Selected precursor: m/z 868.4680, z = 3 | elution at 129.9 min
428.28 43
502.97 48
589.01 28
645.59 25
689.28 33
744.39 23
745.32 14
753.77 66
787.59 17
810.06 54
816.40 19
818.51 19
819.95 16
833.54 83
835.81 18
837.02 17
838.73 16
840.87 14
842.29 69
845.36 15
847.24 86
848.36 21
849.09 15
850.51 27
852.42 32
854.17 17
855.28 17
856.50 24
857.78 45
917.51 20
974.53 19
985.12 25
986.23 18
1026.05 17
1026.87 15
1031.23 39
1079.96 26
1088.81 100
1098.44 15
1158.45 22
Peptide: (+229.16)-K(+229.16)AC(+57.02)ADATLSQ(+0.98)ITNNIDPVGR (0.80)
Peak labels:
mz,ion
1088.81,b16 2+
753.77,b10 2+
810.06,b11 2+
502.97,b5 2+
857.78,y16 2+
428.28,y4
1031.23,b15 2+
689.28,b9 2+
589.01,b7 2+
645.59,b8 2+
744.39,b10-H2O 2+
917.51,b13 2+
974.53,b14 2+
818.51,b3
1098.44,y10
849.09,y16-H2O 2+

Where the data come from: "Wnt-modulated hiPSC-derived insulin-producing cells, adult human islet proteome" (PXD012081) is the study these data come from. The sample under study is from Homo sapiens. The digestion used trypsin. Spectra were acquired by CID fragmentation; the instrument was Orbitrap Fusion. Expect fragment mass errors of up to 0.5 m/z.